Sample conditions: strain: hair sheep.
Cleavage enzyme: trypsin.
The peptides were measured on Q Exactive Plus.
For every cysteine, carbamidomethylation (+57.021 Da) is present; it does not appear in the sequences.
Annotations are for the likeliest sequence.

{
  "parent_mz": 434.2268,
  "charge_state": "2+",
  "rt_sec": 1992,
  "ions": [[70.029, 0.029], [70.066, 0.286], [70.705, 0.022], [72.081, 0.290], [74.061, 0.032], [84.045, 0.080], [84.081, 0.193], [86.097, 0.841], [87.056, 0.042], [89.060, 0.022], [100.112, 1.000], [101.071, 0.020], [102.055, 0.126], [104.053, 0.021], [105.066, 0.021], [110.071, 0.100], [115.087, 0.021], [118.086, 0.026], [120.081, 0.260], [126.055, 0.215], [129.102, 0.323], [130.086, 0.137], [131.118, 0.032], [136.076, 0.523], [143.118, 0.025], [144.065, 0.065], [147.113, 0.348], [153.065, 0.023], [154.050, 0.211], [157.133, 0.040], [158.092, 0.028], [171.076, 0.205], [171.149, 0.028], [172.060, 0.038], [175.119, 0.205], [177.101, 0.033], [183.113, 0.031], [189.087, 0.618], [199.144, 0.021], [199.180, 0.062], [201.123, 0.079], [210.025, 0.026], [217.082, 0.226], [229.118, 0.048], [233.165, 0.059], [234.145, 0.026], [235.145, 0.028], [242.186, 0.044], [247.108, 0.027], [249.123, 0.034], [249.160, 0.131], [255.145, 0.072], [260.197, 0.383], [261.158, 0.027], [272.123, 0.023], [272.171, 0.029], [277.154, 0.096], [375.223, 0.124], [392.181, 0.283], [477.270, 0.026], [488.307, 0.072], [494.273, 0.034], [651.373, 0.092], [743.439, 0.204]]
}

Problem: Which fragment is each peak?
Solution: [(147.113, "y1 +K"), (260.197, "y2 +I"), (375.223, "y3 +D"), (488.307, "y4 +L"), (651.373, "y5 +Y"), (217.082, "b2 +SE"), (129.102, "y1-H2O"), (130.086, "y1-NH3"), (242.186, "y2-H2O"), (189.087, "a2"), (392.181, "int. YLD"), (84.045, "imm. E-H2O"), (84.081, "imm. K-NH3"), (86.097, "imm. L/I"), (102.055, "imm. E"), (136.076, "imm. Y")]

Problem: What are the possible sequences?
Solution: SEYLDIK
How sure: secure, 98%
Other contenders: n/a

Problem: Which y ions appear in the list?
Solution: y1, y2, y3, y4 and y5.

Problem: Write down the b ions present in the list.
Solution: b2.